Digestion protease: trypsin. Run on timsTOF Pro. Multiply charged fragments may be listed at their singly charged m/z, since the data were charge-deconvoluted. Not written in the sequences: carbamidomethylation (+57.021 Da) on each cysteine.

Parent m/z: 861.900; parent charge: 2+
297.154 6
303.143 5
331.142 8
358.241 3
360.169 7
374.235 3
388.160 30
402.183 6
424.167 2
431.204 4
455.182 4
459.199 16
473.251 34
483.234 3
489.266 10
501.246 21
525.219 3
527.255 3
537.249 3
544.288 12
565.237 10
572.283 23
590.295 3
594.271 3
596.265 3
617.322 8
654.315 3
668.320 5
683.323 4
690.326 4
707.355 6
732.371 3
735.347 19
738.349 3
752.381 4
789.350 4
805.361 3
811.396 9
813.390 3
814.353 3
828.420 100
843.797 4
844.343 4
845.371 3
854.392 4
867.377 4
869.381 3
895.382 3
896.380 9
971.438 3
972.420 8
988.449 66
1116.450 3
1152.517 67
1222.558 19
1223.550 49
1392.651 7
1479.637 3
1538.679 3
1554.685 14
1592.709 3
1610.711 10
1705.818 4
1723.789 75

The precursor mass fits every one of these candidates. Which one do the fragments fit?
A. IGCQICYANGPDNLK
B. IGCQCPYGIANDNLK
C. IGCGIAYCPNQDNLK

C, sequence IGCGIAYCPNQDNLK. Ion matches (b and y): 9 for A, 6 for B and 15 for C.

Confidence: 0.99
Fragment annotation: [(303.143, "a3"), (331.142, "b3"), (360.169, "a4"), (374.235, "y3"), (388.160, "b4"), (402.183, "internal CGIA"), (473.251, "a5"), (483.234, "b5-H2O"), (489.266, "y4"), (501.246, "b5"), (544.288, "a6"), (572.283, "b6"), (617.322, "y5"), (668.320, "y11^2"), (707.355, "a7"), (735.347, "b7"), (805.361, "y14^2"), (811.396, "y7-NH3"), (828.420, "y7"), (867.377, "a8"), (895.382, "b8"), (988.449, "y8"), (1222.558, "y10"), (1392.651, "y12")]